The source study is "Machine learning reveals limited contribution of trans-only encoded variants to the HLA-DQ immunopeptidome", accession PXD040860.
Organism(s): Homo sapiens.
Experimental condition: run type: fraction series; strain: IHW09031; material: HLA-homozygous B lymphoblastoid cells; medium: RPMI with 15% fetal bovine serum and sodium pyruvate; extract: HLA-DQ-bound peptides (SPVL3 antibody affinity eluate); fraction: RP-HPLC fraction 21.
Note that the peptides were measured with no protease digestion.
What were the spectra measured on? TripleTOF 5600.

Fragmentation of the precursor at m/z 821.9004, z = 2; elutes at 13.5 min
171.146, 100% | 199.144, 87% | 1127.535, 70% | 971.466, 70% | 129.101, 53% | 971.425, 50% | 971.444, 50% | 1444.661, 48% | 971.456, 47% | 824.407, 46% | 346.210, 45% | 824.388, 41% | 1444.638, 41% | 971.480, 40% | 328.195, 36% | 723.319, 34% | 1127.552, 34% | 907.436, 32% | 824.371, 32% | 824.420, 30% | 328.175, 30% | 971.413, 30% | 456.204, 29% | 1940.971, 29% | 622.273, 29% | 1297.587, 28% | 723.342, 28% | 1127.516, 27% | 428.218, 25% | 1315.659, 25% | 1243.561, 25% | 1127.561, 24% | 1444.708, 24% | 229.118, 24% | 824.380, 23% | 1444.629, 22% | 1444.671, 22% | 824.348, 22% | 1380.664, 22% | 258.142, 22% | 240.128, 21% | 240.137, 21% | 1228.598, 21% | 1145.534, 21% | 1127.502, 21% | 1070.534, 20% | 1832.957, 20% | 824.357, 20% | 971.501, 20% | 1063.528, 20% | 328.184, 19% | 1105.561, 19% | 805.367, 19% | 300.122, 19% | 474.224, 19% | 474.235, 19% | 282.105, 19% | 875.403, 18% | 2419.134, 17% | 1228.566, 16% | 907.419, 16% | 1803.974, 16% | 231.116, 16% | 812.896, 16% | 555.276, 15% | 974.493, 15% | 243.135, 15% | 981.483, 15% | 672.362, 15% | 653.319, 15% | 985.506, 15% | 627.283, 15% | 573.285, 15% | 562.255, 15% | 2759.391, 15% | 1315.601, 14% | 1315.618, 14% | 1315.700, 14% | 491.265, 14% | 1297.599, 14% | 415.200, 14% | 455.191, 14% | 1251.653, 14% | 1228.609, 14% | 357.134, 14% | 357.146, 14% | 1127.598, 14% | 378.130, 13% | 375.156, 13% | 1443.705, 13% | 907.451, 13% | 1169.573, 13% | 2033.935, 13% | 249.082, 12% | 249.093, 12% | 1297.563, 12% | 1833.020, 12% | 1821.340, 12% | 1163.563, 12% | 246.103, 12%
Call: VVESTGVFTTM[Oxidation]EKAGA
Certainty: fairly high
Modified residues: oxidation on M11 | Calculated mass: 1641.7920 Da | Precursor error: -3.5 ppm | Bonds covered: 10 of 15 | Taxon: Homo sapiens | Order taken from the database: M11-E12, K13-A16
Explained peaks: 171.146 = a2 | 199.144 = b2 | 240.137 = int TGV-18 | 258.142 = int TGV | 328.184 = b3 | 328.195 = y4-18 | 346.210 = y4 | 375.156 = int ESTG | 378.130 = int TM[Oxidation]E | 555.276 = b6-18 | 573.285 = b6 | 622.273 = y6 | 672.362 = b7 | 723.342 = y7 | 812.896 = p-18(2+) | 824.380 = y8 | 907.451 = y9-64 | 971.456 = y9 | 1063.528 = y11-64 | 1070.534 = y10 | 1127.535 = y11 | 1228.598 = y12 | 1297.599 = b12 | 1315.618 = y13 | 1380.664 = y14-64 | 1444.661 = y14